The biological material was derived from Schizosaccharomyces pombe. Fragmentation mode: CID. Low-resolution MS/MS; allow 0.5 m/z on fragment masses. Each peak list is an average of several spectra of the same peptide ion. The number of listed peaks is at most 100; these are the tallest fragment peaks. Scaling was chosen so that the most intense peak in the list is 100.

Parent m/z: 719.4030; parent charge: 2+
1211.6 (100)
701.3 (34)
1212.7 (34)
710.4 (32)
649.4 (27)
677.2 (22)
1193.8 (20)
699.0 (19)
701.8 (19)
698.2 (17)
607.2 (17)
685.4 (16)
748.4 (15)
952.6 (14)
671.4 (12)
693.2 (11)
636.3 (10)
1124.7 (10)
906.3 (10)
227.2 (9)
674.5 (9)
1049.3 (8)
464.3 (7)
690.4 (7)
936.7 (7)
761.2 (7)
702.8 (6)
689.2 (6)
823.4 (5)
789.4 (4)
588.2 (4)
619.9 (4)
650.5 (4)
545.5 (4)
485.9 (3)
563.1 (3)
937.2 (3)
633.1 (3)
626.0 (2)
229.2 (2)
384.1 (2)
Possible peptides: {"LISGDGFVFILEK": "99%"}
Formula: C69H108N14O19
Calculated mass: 1436.7915 Da
Matched intensity: 49%
Bonds covered: 6 of 12
From protein: Elongin-C (elc1, Q9USX9)
Location: 8-20
Species: Schizosaccharomyces pombe
Order not shown by the fragments: G4-D5, G6-F7, I10-K13
Ions assigned: {"227.2": "b(2)", "563.1": "y(10)++", "649.4": "y(5)", "650.5": "y(5) M+1", "690.4": "b(7)", "710.4": "p-H2O++", "748.4": "y(6)", "789.4": "b(8)", "936.7": "b(9)", "952.6": "y(8)", "1124.7": "y(10)", "1211.6": "y(11)", "1212.7": "y(11) M+1"}